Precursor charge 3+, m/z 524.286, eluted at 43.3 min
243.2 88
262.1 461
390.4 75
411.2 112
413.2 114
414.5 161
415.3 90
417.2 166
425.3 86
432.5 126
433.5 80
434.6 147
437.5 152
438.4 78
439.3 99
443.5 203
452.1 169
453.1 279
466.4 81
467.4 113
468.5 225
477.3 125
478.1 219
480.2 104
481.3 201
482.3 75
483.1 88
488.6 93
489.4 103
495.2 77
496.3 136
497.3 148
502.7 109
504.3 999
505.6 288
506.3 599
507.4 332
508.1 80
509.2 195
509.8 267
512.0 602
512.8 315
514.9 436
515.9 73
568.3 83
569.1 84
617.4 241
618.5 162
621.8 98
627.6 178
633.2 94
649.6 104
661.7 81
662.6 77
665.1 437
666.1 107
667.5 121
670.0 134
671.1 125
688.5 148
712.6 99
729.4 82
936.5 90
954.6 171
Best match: EIPDVISQ(+0.98)ALSELR, 70%; alternatively EIPDVISQALSELR picked at isotope +1, 30%
Either deamidation, or the instrument picked a heavier isotope.
Source protein: Type 1 encapsulin shell protein (enc, I6WZG6); Protein positions: 148-161; Taxon: Mycobacterium tuberculosis; Precursor neutral mass: 1569.836 Da
Peak annotations for the leading candidate: b2 243.2, y3 417.2, b9^2+ 478.1, y4 504.3, y5 617.4, y12^2+ 665.1, b6 667.5, y6 688.5, b9-18 936.5, b9 954.6

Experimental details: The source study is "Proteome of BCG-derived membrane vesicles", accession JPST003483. Sample source (organism): Mycobacterium tuberculosis variant bovis BCG. Experimental condition: strain: BCG; material: membrane vesicles; extract: SDS-PAGE in-gel tryptic digest. For digestion, trypsin was used. The instrument in this experiment was LTQ Orbitrap Velos Pro. Fragment m/z values are accurate only to about 0.5.